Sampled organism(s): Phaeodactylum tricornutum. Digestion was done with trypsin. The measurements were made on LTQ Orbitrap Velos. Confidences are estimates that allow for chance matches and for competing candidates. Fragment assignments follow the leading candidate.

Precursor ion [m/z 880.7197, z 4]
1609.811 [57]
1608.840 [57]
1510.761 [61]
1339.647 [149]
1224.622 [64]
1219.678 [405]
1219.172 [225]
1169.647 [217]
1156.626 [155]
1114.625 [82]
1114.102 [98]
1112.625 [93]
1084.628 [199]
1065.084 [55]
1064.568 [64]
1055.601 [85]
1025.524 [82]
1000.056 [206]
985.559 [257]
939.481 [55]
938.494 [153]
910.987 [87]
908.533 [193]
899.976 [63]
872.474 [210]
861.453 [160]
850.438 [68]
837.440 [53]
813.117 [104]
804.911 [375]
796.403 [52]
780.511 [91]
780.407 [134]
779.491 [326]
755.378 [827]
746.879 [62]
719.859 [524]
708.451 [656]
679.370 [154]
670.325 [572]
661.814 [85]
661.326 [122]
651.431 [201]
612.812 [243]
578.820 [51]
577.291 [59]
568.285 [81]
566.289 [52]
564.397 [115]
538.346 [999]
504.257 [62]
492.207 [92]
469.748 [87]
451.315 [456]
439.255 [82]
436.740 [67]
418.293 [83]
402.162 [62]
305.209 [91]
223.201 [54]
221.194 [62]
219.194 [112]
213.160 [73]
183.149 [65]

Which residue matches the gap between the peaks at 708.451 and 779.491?
Peak-to-peak difference 71.040; matches alanine (A), residue mass 71.037.

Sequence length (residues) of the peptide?
Its length is 29 residues.

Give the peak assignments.
451.32 = y1 +K[iTRAQ8plex]; 538.35 = y2 +S; 651.43 = y3 +I; 708.45 = y4 +G; 779.49 = y5 +A; 908.53 = y6 +E; 1055.60 = y7 +F; 1112.63 = y8 +G; 1169.65 = y9 +G; 850.44 = y14^2; 899.98 = y15^2 +V; 566.29 = b2 +[iTRAQ8plex]-NM[Oxidation]; 679.37 = b3 +I; 837.44 = b5 +TG; 938.49 = b6 +T; 1025.52 = b7 +S; 1224.62 = b9 +QA; 1339.65 = b10 +D; 1608.84 = b13 +VAV; 402.16 = internal SQAD; 305.21 = cleaved tag

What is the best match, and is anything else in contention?
[iTRAQ8plex]-NM[Oxidation]ITGTSQADVAVLVIDSSQGGFEAGISK[iTRAQ8plex], probability 99%

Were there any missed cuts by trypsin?
None.

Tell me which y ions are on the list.
y1, y2, y3, y4, y5, y6, y7, y8, y9, y14 and y15.

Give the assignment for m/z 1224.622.
The identity of the m/z 1224.622 peak is b9: the first 9 residues (NMITGTSQA), charge 1+.

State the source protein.
Elongation factor 1 alpha (Q5EUA2), residues 83 to 111.